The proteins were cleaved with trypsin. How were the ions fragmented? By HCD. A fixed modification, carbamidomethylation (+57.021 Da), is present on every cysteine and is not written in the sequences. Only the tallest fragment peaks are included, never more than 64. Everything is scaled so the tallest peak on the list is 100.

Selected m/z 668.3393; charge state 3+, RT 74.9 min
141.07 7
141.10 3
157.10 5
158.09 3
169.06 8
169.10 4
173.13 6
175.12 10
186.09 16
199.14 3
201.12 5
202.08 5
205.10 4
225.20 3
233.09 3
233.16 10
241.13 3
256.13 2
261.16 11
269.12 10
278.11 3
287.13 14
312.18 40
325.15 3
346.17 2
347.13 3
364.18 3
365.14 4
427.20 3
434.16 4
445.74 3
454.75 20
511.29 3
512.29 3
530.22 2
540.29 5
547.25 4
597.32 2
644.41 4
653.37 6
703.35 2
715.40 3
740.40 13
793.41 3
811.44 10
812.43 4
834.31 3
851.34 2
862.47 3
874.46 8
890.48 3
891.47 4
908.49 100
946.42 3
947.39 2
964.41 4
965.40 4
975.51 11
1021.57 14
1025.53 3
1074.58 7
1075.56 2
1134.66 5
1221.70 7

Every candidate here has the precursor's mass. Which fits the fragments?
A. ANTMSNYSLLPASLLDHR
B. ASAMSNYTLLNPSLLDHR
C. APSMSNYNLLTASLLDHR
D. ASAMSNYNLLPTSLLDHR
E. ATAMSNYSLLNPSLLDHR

Answer: A

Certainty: 0.99
Marked peaks: {"141.10": "internal PA-CO", "158.09": "a2", "169.06": "b2-NH3", "169.10": "internal PA", "173.13": "internal SL-CO", "175.12": "y1", "186.09": "b2", "201.12": "internal SL", "202.08": "internal SN", "205.10": "y3-H2O²⁺", "233.09": "internal TM", "256.13": "internal PAS", "269.12": "b3-H2O", "278.11": "internal NY", "287.13": "b3", "312.18": "y2", "346.17": "internal YSL-H2O", "347.13": "internal SNY-H2O", "364.18": "internal YSL", "365.14": "internal SNY", "427.20": "y3", "445.74": "y8-H2O²⁺", "454.75": "y8²⁺", "511.29": "y9²⁺", "540.29": "y4", "597.32": "internal PASLLD", "653.37": "y5", "740.40": "y6", "811.44": "y7", "851.34": "b8-H2O", "890.48": "y8-H2O", "891.47": "y8-NH3", "908.49": "y8", "964.41": "b9-H2O", "965.40": "b9-NH3", "1021.57": "y9", "1134.66": "y10", "1221.70": "y11"}